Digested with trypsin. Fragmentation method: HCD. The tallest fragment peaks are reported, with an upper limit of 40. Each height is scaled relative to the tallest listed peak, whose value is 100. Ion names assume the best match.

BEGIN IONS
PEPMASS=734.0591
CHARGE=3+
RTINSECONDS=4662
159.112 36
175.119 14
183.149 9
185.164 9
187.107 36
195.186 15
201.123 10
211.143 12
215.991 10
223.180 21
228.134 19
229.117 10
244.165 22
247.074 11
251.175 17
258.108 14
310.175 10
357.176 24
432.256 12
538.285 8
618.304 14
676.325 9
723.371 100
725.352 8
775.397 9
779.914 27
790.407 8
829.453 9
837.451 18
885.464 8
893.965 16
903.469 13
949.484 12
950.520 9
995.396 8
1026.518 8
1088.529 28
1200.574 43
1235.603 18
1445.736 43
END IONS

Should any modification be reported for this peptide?
No modifications to list.

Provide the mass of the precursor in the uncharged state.
Neutral mass = 3 × (m/z − 1.00728) = 2199.155 Da.

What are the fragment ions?
175.119 (y1 +R); 432.256 (y3 +KE); 676.325 (y5 +ED); 775.397 (y6 +V); 1088.529 (y9 +GQQ); 1235.603 (y10 +F); 618.304 (y10++); 1445.736 (y12 +PL); 723.371 (y12++); 779.914 (y13++ +L); 829.453 (y14++ +V); 893.965 (y15++ +E); 187.107 (b2 +SV); 885.464 (y15-NH3++); 949.484 (y16-NH3++); 159.112 (a2); 183.149 (internal LP-CO); 201.123 (internal EV-CO); 211.143 (internal LP); 228.134 (internal VQ); 229.117 (internal EV); 258.108 (internal QE); 357.176 (internal VQE)

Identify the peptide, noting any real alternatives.
SVVQEVLPLFGQQVEDKER, near certain, 99%

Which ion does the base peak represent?
m/z 723.371 corresponds to y12++, i.e. the last 12 residues (PLFGQQVEDKER), charge 2+.